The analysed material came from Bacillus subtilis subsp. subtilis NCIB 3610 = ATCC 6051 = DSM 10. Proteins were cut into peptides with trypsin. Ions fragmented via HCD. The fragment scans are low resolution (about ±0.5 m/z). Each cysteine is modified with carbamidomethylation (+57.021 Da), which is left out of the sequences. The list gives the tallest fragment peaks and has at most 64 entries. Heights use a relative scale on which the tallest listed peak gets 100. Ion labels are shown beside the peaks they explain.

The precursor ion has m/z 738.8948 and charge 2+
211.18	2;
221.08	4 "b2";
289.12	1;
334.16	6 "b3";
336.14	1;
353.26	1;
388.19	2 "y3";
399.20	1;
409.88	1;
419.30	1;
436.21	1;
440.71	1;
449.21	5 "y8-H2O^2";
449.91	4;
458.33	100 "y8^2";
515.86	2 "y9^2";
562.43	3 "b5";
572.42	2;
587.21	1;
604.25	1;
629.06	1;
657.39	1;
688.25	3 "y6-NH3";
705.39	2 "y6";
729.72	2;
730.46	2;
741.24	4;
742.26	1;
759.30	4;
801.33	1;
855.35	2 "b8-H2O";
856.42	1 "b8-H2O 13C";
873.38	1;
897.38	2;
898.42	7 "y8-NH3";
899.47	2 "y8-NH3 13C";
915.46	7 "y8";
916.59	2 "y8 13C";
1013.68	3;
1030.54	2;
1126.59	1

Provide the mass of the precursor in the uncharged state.
1475.775 Da [(m/z − 1.00728) × 2].

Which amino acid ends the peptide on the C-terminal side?
R, that is, arginine.

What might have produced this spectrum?
YGIIDPLTSEGRR
Reliability: almost certain

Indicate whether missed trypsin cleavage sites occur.
Cleavage was missed after R12, for a total of 1.